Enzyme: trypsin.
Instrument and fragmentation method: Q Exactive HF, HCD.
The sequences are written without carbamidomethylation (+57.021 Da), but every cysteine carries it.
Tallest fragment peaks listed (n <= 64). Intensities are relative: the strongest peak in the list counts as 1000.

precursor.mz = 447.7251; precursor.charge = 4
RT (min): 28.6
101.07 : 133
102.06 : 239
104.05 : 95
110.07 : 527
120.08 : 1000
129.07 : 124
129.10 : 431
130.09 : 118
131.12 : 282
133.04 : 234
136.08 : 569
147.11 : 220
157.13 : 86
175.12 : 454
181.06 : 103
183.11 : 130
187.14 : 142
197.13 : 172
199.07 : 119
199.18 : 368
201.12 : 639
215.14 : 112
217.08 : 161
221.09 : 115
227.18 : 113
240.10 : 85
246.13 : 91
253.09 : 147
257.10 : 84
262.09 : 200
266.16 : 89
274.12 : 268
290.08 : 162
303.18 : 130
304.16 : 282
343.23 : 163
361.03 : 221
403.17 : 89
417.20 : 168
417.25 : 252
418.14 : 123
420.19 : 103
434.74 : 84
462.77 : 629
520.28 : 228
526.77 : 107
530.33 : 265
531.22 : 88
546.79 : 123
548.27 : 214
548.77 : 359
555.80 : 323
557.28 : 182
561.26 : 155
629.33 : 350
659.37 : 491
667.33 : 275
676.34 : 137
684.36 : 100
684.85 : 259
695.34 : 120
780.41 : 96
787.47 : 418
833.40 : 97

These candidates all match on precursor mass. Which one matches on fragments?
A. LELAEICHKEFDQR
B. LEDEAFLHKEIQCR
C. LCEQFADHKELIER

LCEQFADHKELIER, choice C. Per candidate, the matched b and y ions number 2 for A, 1 for B and 14 for C.

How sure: confident
Peak annotations: {"101.07": "imm Q", "102.06": "imm E", "110.07": "imm H", "120.08": "imm F", "133.04": "imm C(cam)", "175.12": "y1", "199.18": "int(LI-CO)", "227.18": "int(LI)", "246.13": "a2", "253.09": "int(DH)", "262.09": "int(CE-CO)", "266.16": "int(HK)", "274.12": "b2", "290.08": "int(CE)", "304.16": "y2", "403.17": "b3", "417.25": "y3", "418.14": "int(CEQ)", "420.19": "b10³⁺", "462.77": "y7²⁺", "520.28": "y8²⁺", "530.33": "y4", "531.22": "b4", "546.79": "y9-H2O²⁺", "555.80": "y9²⁺", "629.33": "y10²⁺", "659.37": "y5", "684.36": "y11-H2O²⁺", "684.85": "y11-NH3²⁺", "787.47": "y6"}